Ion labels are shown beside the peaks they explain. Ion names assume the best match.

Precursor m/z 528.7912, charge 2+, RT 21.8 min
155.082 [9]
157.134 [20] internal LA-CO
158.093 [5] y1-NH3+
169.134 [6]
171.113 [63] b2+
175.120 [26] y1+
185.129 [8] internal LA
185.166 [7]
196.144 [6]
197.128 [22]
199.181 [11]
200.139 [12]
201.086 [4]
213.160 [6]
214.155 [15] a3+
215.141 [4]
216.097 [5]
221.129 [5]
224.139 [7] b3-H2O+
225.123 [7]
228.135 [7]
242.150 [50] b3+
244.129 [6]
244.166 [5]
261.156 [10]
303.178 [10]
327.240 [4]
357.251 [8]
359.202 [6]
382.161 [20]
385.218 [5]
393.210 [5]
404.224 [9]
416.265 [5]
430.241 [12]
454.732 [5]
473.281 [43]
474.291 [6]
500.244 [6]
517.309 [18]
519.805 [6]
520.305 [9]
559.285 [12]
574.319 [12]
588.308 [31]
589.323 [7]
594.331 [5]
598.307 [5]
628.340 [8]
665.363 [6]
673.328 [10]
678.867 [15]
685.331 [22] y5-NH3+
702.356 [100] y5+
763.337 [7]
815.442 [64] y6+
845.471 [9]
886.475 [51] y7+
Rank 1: GLAIM(+15.99)SRHR - leaning, 80%; other - doubtful, 20%
Measured neutral mass: 1055.568 Da

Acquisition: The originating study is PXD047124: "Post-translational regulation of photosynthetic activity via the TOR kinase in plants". The sample was obtained from Nicotiana benthamiana. Experimental condition: material: leaf; treatment: biotin labelling; extract: streptavidin enrichment of biotinylated proteins. Digestion enzyme: trypsin. Mass spectrometer Q Exactive, fragmentation HCD.